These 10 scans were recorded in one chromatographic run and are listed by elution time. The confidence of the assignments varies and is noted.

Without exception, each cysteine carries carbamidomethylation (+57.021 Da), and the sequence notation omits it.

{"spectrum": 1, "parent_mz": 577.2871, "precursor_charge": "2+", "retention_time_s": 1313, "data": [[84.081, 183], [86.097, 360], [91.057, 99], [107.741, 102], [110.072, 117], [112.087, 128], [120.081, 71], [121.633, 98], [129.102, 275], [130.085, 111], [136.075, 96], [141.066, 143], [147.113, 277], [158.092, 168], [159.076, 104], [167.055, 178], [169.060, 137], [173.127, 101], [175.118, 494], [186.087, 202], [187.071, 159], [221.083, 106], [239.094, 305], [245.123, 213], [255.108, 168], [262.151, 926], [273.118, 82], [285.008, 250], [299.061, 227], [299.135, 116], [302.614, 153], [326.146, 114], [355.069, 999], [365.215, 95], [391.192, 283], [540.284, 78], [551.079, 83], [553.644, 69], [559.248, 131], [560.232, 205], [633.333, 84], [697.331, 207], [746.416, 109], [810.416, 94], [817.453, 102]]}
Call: ANSAIM(ox)QFQK 90%
Modified residues: oxidation on M6
Bonds covered: 5 of 9
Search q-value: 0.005
Protein match: Pyruvate carboxylase (ASPBRDRAFT_127560, A0A1L9UI34)
Residues whose order the peaks leave open: A1-N2, M6-Q9
Peaks accounted for: {"86.097": "imm. L/I", "147.113": "y1", "129.102": "y1-H2O", "245.123": "a3", "697.331": "y5", "186.087": "b2", "84.081": "imm. K-NH3", "255.108": "b3-H2O", "158.092": "a2", "169.060": "b2-NH3", "326.146": "b4-H2O", "130.085": "y1-NH3", "746.416": "y6-CH4SO", "817.453": "y7-CH4SO", "810.416": "y6", "633.333": "y5-CH4SO", "273.118": "b3", "120.081": "imm. F"}

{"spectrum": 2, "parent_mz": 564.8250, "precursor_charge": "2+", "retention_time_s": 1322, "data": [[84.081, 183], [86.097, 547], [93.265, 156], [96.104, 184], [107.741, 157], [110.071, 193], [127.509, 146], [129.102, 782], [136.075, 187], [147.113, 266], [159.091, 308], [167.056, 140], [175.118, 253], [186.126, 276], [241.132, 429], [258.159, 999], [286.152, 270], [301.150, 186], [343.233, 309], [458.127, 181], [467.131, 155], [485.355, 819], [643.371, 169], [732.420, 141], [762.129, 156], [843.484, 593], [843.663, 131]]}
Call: unassigned

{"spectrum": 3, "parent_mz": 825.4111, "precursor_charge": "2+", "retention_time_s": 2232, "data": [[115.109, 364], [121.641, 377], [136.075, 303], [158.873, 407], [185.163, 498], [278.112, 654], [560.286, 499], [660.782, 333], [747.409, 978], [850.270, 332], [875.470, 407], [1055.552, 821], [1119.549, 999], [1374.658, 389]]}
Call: LVGTCPM(ox)QPVYNVR 60%
Peaks accounted for: {"1119.549": "y9", "747.409": "y6", "278.112": "internal YN", "560.286": "y9²⁺", "185.163": "a2", "875.470": "y7", "136.075": "imm. Y"}

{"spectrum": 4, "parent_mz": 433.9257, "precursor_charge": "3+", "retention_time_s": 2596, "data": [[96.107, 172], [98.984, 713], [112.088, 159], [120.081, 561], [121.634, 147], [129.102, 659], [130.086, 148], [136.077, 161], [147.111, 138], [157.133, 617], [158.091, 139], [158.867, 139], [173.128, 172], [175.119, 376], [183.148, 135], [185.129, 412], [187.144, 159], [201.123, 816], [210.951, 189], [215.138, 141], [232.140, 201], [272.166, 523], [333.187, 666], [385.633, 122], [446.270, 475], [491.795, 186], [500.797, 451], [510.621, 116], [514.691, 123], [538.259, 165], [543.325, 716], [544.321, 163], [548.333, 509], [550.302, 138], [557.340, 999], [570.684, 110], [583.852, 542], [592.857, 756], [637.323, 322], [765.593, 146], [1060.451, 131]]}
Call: IKVTSLDPLTGR 90%
Modified residues: none
Bonds covered: 5 of 11
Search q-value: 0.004
Protein match: ER membrane protein complex subunit 1 (ASPBRDRAFT_150537, A0A1L9ULJ4)
Residues whose order the peaks leave open: I1-D7
Peaks accounted for: {"543.325": "y5", "333.187": "y3", "272.166": "y5²⁺", "446.270": "y4", "175.119": "y1", "232.140": "y2", "112.088": "imm. R-NH3", "158.091": "y1-NH3"}

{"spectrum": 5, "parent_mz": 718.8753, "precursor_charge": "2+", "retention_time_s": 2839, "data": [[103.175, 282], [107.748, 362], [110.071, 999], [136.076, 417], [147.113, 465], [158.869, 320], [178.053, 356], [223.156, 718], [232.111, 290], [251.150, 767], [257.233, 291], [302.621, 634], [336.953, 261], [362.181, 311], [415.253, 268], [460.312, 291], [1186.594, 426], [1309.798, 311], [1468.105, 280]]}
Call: no confident match

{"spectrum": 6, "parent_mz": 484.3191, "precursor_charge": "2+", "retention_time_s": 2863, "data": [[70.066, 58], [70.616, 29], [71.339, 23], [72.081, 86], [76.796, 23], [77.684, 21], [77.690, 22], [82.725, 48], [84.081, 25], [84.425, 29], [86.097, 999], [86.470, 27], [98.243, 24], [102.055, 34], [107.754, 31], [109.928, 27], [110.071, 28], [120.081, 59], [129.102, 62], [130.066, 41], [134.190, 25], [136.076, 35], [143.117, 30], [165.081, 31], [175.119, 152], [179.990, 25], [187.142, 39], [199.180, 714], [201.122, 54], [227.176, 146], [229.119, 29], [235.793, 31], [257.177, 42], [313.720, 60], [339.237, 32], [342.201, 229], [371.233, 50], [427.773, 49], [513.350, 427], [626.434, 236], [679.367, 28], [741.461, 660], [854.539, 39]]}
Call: no peptide assigned

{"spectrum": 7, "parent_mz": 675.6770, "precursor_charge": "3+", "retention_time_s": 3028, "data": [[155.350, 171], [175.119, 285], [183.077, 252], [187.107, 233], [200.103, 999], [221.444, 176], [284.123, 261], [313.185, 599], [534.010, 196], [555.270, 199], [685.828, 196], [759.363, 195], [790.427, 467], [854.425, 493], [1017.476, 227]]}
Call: AQLLPDAEGLYPQHM(ox)VAR 90%
Modified residues: oxidation on M15
Bonds covered: 5 of 17
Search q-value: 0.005
Protein match: Ankyrin repeat protein nuc-2 (ASPBRDRAFT_56070, A0A1L9UIL8)
Residues whose order the peaks leave open: A1-Q2, L4-L10, P12-A17
Peaks accounted for: {"200.103": "b2", "313.185": "b3", "854.425": "y7", "790.427": "y7-CH4SO", "175.119": "y1", "284.123": "internal PDA", "183.077": "b2-NH3", "1017.476": "y8", "685.828": "y12-NH3²⁺"}

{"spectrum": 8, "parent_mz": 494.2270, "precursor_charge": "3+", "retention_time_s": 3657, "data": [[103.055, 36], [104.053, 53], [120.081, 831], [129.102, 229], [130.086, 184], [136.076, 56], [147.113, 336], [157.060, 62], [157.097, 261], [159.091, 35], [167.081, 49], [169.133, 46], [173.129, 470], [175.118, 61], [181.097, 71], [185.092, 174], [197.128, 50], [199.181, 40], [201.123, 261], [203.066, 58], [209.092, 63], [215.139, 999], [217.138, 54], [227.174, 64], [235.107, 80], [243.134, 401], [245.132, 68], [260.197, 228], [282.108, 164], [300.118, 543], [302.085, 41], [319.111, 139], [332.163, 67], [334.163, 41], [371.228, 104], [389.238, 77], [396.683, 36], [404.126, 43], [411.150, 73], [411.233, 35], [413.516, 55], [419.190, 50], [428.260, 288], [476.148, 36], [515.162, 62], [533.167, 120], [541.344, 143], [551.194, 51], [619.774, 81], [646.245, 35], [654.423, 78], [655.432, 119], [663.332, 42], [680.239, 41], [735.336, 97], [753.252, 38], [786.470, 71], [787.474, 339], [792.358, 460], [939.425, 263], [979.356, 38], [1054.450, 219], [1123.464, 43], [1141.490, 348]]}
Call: unknown

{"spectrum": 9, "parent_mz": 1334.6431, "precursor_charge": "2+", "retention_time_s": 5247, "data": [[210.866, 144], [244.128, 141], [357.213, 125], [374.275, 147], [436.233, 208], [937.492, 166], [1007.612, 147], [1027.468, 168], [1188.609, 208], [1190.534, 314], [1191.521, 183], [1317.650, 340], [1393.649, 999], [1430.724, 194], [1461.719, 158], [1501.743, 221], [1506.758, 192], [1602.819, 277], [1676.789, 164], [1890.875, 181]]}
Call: no peptide assigned

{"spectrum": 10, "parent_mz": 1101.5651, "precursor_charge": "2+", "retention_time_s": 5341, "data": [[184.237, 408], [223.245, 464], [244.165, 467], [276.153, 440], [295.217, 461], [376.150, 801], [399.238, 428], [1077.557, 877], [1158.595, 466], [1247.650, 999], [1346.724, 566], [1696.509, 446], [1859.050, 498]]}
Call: VSPYDFFVGIGDINSSFLPK 60%
Peaks accounted for: {"1247.650": "y12", "1077.557": "y10", "376.150": "internal PYD", "1346.724": "y13", "244.165": "y2"}

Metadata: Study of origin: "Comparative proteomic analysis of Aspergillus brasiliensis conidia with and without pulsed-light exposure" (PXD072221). The sample analysed here came from Aspergillus brasiliensis CBS 101740. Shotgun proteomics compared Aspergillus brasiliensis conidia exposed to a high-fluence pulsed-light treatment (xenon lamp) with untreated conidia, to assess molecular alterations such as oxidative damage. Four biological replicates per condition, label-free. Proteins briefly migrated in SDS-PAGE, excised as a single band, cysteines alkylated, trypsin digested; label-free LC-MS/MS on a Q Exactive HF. Sample conditions: strain: CBS 101740; material: conidia; treatment: untreated control; dose: 0 J/cm2. Proteolysis was carried out with trypsin. The instrument in this experiment was Q Exactive HF.